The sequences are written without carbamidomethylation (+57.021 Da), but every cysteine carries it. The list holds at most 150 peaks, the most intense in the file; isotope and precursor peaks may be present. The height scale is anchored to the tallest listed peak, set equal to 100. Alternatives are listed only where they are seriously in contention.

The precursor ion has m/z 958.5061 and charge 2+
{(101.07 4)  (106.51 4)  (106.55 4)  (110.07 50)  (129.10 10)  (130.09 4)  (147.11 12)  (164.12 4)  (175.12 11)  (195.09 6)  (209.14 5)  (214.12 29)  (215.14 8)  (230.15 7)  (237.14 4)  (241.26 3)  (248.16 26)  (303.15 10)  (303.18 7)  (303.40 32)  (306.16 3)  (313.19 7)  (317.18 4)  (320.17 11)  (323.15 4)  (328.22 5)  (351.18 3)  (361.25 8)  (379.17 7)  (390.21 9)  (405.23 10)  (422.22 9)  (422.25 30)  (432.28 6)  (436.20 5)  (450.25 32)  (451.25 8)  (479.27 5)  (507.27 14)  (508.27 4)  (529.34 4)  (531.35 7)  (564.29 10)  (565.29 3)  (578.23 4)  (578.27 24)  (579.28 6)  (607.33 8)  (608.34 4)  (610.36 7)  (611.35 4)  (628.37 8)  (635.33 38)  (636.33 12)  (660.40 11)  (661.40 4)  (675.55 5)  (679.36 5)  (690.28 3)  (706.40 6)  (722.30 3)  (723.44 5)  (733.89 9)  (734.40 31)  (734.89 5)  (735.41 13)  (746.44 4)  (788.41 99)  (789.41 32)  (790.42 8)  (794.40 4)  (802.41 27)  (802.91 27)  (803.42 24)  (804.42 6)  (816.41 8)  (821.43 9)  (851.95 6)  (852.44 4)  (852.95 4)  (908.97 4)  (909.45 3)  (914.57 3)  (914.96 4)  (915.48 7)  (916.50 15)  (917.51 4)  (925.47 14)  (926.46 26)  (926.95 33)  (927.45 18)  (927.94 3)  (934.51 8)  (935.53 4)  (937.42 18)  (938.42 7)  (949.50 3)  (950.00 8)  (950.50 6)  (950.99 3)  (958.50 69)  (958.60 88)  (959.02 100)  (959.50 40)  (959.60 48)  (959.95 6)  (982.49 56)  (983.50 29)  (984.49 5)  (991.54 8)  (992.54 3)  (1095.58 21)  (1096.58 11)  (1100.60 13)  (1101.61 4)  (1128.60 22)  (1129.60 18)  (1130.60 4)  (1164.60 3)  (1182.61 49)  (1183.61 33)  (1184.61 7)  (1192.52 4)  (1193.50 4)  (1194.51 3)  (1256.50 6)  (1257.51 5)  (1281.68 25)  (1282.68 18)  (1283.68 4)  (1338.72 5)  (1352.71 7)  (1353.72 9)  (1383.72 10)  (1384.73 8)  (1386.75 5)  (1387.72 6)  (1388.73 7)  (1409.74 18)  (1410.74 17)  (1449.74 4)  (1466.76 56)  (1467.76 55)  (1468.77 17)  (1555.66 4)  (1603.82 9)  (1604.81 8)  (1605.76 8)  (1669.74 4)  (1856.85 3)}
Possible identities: {"VNVHGGAVSIGHPIGMSGAR": 0.99}
PTMs: none; Mass error: +6.8 ppm; Backbone bonds with an ion: 16 of 19; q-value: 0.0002; Source protein: Acetyl-CoA acetyltransferase 1, isoform A (Acat1, Q9W3N9); Protein positions: 357-376; Species: Drosophila melanogaster; Precursor neutral mass: 1914.998 Da
Peak identities:
- 175.12: y1
- 303.18: y3
- 390.21: y4
- 578.27: y6
- 788.41: y8
- 925.47: y9
- 982.49: y10
- 1095.58: y11
- 1182.61: y12
- 1281.68: y13
- 1352.71: y14
- 1409.74: y15
- 1466.76: y16
- 733.89: y16++
- 1603.82: y17
- 802.41: y17++
- 851.95: y18++
- 908.97: y19++
- 214.12: b2
- 313.19: b3
- 450.25: b4
- 507.27: b5
- 564.29: b6
- 635.33: b7
- 734.40: b8
- 821.43: b9
- 934.51: b10
- 991.54: b11
- 1128.60: b12
- 1164.60: y12-H2O
- 1449.74: y16-NH3
- 916.50: b10-H2O
- 422.25: a4
- 479.27: a5
- 607.33: a7
- 706.40: a8
- 1100.60: a12
- 949.50: p-H2O++
- 950.00: p-NH3++
- 958.50: p++
- 195.09: internal HG
- 209.14: internal VH-CO
- 237.14: internal VH
- 323.15: internal HGGA
- 351.18: internal NVH
- 405.23: internal IGHP
- 110.07: immonium H
- 451.25: b4 isotope
- 508.27: b5 isotope
- 565.29: b6 isotope
- 579.28: y6 isotope
- 608.34: a7 isotope
- 636.33: b7 isotope
- 789.41: y8 isotope
- 790.42: y8 2nd isotope
- 802.91: y17++ isotope
- 803.42: y17++ 2nd isotope
- 852.44: y18++ isotope
- 852.95: y18++ 2nd isotope
- 917.51: b10-H2O isotope
- 950.50: p-NH3++ isotope
- 983.50: y10 isotope
- 984.49: y10 2nd isotope
- 992.54: b11 isotope
- 1096.58: y11 isotope
- 1129.60: b12 isotope
- 1130.60: b12 2nd isotope
- 1183.61: y12 isotope
- 1184.61: y12 2nd isotope
- 1282.68: y13 isotope
- 1283.68: y13 2nd isotope
- 1353.72: y14 isotope
- 1410.74: y15 isotope
- 1467.76: y16 isotope
- 1468.77: y16 2nd isotope
- 1604.81: y17 isotope

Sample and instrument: The material is from Drosophila melanogaster. The digestion used trypsin. MS/MS fragmentation: HCD.